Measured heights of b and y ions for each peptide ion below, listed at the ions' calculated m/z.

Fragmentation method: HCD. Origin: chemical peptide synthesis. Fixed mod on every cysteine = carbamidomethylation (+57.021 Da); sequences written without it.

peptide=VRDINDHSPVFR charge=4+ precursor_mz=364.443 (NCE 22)
175.119 7 y1
186.106 5 b3++
256.177 3 b2
259.658 6 y4++
299.669 3 b5++
303.174 1 y5++
313.154 3 b8+++
322.187 100 y2
324.495 2 y8+++
362.189 1 y9+++
371.204 40 b3
371.703 10 y6++
421.256 8 y3
425.712 8 b7++
429.217 14 y7++
452.565 12 y11+++
469.228 38 b8++
484.288 10 b4
486.238 43 y8++
517.754 23 b9++
518.309 12 y4
567.289 2 b10++
605.341 10 y5
713.358 3 b6

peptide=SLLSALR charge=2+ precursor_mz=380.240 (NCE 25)
175.119 4 y1
201.123 35 b2
280.182 4 y5++
288.203 1 y2
314.207 2 b3
359.240 8 y3
446.272 52 y4
559.356 100 y5
672.440 1 y6

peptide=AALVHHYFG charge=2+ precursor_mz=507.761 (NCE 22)
143.081 14 b2
223.108 41 y2
256.166 35 b3
355.234 15 b4
396.711 38 b7++
436.724 73 y7++
470.245 100 b8++
472.243 35 y8++
523.230 16 y4
629.352 24 b6
660.289 39 y5
759.357 30 y6
792.415 46 b7

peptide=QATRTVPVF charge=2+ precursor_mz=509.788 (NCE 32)
166.086 82 y1
200.103 2 b2
265.155 4 y2
329.188 31 b6++
362.207 27 y3
377.714 38 b7++
427.248 4 b8++
558.299 13 b5
657.368 100 b6
819.472 18 y7
853.489 44 b8
890.509 7 y8

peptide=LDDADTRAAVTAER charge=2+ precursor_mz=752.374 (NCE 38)
175.119 58 y1
229.118 5 b2
304.162 4 y2
344.145 12 b3
437.249 4 y8++
476.246 10 y4
487.773 100 y9++
575.315 4 y5
580.805 28 y11++
638.318 32 y12++
646.352 11 y6
717.389 26 y7
929.432 5 b9
1028.501 5 b10

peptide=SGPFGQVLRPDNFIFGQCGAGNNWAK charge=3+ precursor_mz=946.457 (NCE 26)
145.061 1 b2
147.113 2 y1
218.150 18 y2
242.114 28 b3
389.182 11 b4
404.229 13 y3
446.203 10 b5
489.217 11 y9++
518.272 2 y4
574.262 10 b6
634.823 24 b12++
655.291 26 y12++
689.337 39 y6
708.357 93 b13++
760.374 14 y7
764.899 23 b14++
786.414 18 b8
817.395 80 y8
838.433 13 b15++
866.944 13 b16++
942.516 57 b9
948.428 11 y17++
977.426 73 y9
1010.989 9 b18++
1026.479 16 y18++
1083.021 40 y19++
1105.484 16 y10
1132.555 30 y20++
1154.595 15 b11
1162.506 88 y11
1196.584 15 y21++
1217.572 16 b23++
1225.095 36 y22++
1268.638 11 b12
1298.629 17 y23++
1309.574 100 y12
1347.156 1 y24++
1415.707 22 b13
1422.658 10 y13
1528.791 38 b14
1675.859 10 b15
1732.881 13 b16

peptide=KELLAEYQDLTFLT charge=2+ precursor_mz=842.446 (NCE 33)
120.066 20 y1
233.150 90 y2
258.145 26 b2
371.229 56 b3
380.218 12 y3
481.266 4 y4
484.313 86 b4
488.261 11 b8++
545.774 55 b9++
555.350 84 b5
602.316 11 b10++
652.840 79 b11++
684.393 100 b6
726.374 12 b12++
847.456 56 b7
975.515 49 b8
1090.542 98 b9
1203.626 40 b10
1304.673 54 b11
1451.742 23 b12

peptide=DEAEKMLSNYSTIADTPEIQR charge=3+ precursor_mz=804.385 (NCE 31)
175.119 13 y1
245.077 29 b2
303.178 3 y2
316.114 7 b3
321.682 11 y5++
416.262 13 y3
445.157 9 b4
509.729 6 b9++
545.304 3 y4
573.251 3 b5
591.261 15 b10++
642.357 60 y5
704.292 10 b6
743.405 53 y6
817.376 21 b7
858.432 70 y7
904.408 8 b8
929.469 100 y8
1018.451 28 b9
1042.553 21 y9
1143.600 14 y10
1181.514 7 b10
1230.632 7 y11
1369.594 3 b12

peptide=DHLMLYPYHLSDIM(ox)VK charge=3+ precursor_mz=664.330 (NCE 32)
147.113 9 y1
246.181 8 y2
253.093 100 b2
366.177 44 b3
393.217 5 y3
435.713 1 b7++
479.755 16 y8++
497.218 16 b4
506.301 8 y4
561.287 3 y9++
585.774 5 b9++
609.813 21 y10++
610.302 33 b5
621.328 3 y5
642.316 2 b10++
691.345 10 y11++
708.360 20 y6
743.345 7 b12++
747.887 4 y12++
773.365 22 b6
799.887 2 b13++
813.407 8 y13++
821.444 17 y7
869.949 5 y14++
958.503 10 y8
1033.481 7 b8
1121.566 4 y9
1218.619 11 y10
1381.682 2 y11

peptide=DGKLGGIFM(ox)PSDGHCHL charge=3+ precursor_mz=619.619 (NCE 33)
132.102 36 y1
173.056 4 b2
269.161 36 y2
301.151 17 b3
413.169 4 y7++
414.235 28 b4
429.191 29 y3
461.695 33 y8++
468.236 6 b9++
471.256 8 b5
528.278 24 b6
535.213 7 y9++
560.279 5 b11++
566.250 10 y4
623.272 20 y5
641.362 76 b7
738.299 17 y6
788.430 45 b8
825.331 19 y7
922.384 100 y8
935.466 4 b9
1069.419 4 y9

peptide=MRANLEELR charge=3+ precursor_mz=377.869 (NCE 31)
175.119 41 y1
237.118 3 b4++
288.149 10 b2
288.203 57 y2
359.186 7 b3
417.246 65 y3
473.229 100 b4
500.780 5 y8++
546.288 41 y4
586.313 23 b5
659.372 4 y5
715.356 3 b6

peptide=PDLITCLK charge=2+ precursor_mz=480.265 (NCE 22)
147.113 10 y1
213.087 83 b2
260.197 3 y2
326.171 54 b3
420.228 9 y3
439.255 22 b4
521.275 72 y4
540.303 3 b5
634.359 64 y5
700.333 3 b6
747.443 100 y6
813.417 6 b7
862.470 80 y7